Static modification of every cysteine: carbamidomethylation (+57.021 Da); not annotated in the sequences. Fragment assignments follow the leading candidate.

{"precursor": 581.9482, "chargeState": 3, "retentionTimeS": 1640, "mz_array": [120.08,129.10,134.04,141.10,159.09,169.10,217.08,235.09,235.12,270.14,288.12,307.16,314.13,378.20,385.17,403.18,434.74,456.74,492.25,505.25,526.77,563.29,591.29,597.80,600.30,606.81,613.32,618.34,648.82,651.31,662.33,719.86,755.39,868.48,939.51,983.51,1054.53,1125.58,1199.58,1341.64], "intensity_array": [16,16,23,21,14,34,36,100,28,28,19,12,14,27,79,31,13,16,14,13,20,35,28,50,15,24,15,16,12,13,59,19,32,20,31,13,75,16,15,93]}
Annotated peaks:
| m/z | ion |
|---|---|
| 134.04 | y1 |
| 235.09 | y2 |
| 403.18 | y4 |
| 505.25 | b6 |
| 618.34 | b7 |
| 755.39 | b8 |
| 378.20 | b8^2 |
| 868.48 | b9 |
| 434.74 | b9^2 |
| 939.51 | b10 |
| 1054.53 | b11 |
| 1125.58 | b12 |
| 563.29 | b12^2 |
| 606.81 | b13^2 |
| 1341.64 | b14 |
| 719.86 | b15^2 |
| 217.08 | y2-H2O |
| 288.12 | y3-H2O |
| 385.17 | y4-H2O |
| 597.80 | b13-H2O^2 |
| 662.33 | b14-H2O^2 |
| 141.10 | internal-AP-CO |
| 169.10 | internal-AP |
| 235.12 | internal-PH |
| 270.14 | internal-PAT |
| 314.13 | internal-SEP |
| 613.32 | internal-PHGAIH |
What it could be:
1. AAPHGAIHLADASEPATD | confident, 99%
Mods: none
Elemental formula: C74H114N22O27
Explained intensity: 82%
Bond coverage: 12 of 17
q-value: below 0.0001
Protein's organism: Sordaria macrospora
Residues whose order the peaks leave open: A1-A6

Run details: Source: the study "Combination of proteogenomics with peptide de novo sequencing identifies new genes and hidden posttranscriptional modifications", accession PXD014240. The sample was taken from Sordaria macrospora. Conditions of this sample: strain: R19027 (wild type); genotype: wild type; genome: PRJNA391581; material: mycelium; time: 7 days; medium: BMM liquid medium; method: trypsin digestion, pH 8. Peptides were generated by digestion with trypsin.